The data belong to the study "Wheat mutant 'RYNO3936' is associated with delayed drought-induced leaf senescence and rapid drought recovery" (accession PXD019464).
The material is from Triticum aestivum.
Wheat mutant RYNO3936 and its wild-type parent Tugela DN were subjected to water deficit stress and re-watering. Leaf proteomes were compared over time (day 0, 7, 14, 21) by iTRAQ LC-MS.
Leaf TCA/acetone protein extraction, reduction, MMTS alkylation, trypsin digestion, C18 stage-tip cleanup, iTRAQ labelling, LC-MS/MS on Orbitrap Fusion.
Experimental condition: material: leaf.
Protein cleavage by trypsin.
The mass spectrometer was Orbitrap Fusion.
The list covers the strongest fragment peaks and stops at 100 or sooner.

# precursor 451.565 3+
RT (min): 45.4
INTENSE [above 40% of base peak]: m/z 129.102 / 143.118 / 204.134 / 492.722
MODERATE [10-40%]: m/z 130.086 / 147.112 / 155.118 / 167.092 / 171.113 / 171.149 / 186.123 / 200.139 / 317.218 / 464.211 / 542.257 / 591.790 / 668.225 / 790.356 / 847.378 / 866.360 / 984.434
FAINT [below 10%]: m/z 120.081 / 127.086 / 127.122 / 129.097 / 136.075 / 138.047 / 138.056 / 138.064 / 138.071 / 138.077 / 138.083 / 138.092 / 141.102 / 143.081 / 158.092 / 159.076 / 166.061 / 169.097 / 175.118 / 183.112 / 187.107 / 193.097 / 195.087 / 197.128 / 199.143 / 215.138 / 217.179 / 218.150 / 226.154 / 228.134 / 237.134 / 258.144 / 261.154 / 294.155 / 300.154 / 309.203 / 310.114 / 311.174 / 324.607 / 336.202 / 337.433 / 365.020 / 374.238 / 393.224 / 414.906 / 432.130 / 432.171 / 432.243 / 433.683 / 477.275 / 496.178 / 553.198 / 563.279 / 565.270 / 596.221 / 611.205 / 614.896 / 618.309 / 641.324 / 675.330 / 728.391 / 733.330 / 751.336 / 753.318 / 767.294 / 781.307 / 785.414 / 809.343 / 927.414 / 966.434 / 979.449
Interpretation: AVVVH(cam)GDADDLGK
Confidence: 45%
Alternative assignments: AVVVHGD(cam)ADDLGK (prob. 20%); AVVVHGDAD(cam)DLGK (prob. 5%); something else (prob. 30%)
Observed mass: 1351.673 Da
Ions assigned (best match): 129.10 (y(1)-H2O); 130.09 (y(1)-NH3); 143.12 (a(2)); 147.11 (y(1)); 171.11 (b(2)); 171.15 (int. VV-CO); 186.12 (y(2)-H2O); 187.11 (y(2)-NH3); 199.14 (int. VV); 204.13 (y(2)); 294.16 (int. VH(cam)); 317.22 (y(3)); 393.22 (int. VVH(cam)); 432.24 (y(4)); 492.72 (y(9)++); 542.26 (y(10)++); 591.79 (y(11)++); 618.31 (y(6)); 641.32 (y(12)++); 733.33 (y(7)); 790.36 (y(8)); 966.43 (y(9)-H2O); 984.43 (y(9))